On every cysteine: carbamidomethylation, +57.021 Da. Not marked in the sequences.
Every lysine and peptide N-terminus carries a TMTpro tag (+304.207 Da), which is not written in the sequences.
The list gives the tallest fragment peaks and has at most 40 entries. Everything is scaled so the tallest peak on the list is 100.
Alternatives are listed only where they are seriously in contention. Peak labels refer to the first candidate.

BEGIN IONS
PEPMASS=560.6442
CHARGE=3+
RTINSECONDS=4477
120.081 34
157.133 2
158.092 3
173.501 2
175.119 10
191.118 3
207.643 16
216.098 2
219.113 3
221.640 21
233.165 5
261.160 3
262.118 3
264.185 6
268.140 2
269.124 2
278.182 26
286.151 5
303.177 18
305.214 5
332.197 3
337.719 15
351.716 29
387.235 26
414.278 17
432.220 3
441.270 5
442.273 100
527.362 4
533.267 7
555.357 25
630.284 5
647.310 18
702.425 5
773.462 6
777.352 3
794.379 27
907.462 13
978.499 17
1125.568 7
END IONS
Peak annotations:
* 120.081 = immonium F
* 158.092 = y1-17
* 175.119 = y1
* 191.118 = internal FA-28
* 216.098 = internal NT
* 219.113 = internal FA
* 221.640 = b1^2
* 233.165 = internal IF-28
* 261.160 = internal IF
* 262.118 = internal FN
* 278.182 = b2^2
* 286.151 = y2-17
* 303.177 = y2
* 305.214 = cleaved tag
* 332.197 = internal IFA
* 351.716 = b3^2
* 387.235 = b4^2
* 414.278 = a1
* 432.220 = y3
* 442.273 = b1
* 527.362 = a2
* 533.267 = y4
* 555.357 = b2
* 630.284 = y5-17
* 647.310 = y5
* 702.425 = b3
* 773.462 = b4
* 777.352 = y6-17
* 794.379 = y6
* 907.462 = y7
* 978.499 = y8
* 1125.568 = y9
Proposed sequence: HIFALFNTEQR (confidence 99%)
Modifications: only the fixed ones; Elemental formula: C71[13C]7H119N19[15N]2O20; Calculated mass: 1678.9116 Da; Error: -0.5 ppm; Source protein: Dynamin-1 (Dnm1, P21575); Protein positions: 584-594; Order not shown by the fragments: none

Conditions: Derived from Rattus norvegicus. Proteins were digested with trypsin. Recorded with HCD fragmentation (instrument: Orbitrap Fusion).